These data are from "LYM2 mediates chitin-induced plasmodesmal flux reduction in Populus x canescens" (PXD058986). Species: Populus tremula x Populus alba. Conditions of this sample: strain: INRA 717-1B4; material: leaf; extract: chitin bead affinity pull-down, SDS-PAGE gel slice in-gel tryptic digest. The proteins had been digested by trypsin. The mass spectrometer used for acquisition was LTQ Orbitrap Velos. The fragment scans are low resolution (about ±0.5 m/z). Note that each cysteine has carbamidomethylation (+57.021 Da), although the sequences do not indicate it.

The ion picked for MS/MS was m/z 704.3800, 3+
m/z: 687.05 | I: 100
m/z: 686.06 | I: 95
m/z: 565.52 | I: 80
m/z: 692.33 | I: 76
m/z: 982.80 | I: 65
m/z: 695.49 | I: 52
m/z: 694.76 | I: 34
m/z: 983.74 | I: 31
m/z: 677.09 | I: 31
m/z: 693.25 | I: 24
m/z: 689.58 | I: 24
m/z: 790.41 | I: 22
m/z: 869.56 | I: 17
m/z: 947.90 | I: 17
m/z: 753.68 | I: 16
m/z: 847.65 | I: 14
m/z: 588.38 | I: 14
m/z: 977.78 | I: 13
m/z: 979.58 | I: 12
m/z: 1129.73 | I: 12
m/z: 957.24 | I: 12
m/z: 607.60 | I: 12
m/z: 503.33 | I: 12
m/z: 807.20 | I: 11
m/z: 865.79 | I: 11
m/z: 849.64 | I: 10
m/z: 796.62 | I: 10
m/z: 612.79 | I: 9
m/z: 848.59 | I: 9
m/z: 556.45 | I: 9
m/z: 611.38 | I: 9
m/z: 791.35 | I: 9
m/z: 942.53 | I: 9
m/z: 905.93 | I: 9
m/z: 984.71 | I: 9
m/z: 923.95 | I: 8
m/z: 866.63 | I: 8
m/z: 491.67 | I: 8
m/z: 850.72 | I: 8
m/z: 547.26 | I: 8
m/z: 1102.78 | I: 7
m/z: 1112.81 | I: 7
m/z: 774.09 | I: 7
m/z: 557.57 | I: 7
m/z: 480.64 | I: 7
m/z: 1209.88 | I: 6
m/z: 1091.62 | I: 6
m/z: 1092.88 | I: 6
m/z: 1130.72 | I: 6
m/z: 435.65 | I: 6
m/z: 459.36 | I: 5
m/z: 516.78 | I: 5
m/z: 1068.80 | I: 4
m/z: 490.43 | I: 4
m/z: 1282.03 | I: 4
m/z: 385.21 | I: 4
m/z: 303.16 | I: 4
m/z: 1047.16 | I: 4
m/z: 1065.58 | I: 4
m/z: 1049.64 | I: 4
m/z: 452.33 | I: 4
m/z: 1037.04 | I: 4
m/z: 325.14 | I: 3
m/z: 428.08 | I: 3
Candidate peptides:
  KFETLSYLPELTTEQLAK (0.99)
Theoretical neutral mass: 2110.1198 Da | Matched intensity: 29% | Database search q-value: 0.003 | Precursor neutral mass: 2110.118 Da | Residues whose order the peaks leave open: K1-Y7, Q15-L16, A17-K18
Matched peaks:
452.33 y(8)²⁺
459.36 y(4)
516.78 y(9)²⁺
556.45 y(10)-H2O²⁺
565.52 y(10)²⁺
588.38 y(5)
689.58 y(6)
753.68 b(13)-H2O²⁺
790.41 y(7)
791.35 y(7) iso1
869.56 b(7)
947.90 b(16)²⁺
982.80 b(8) or b(17)²⁺
1129.73 y(10)
1130.72 y(10) iso1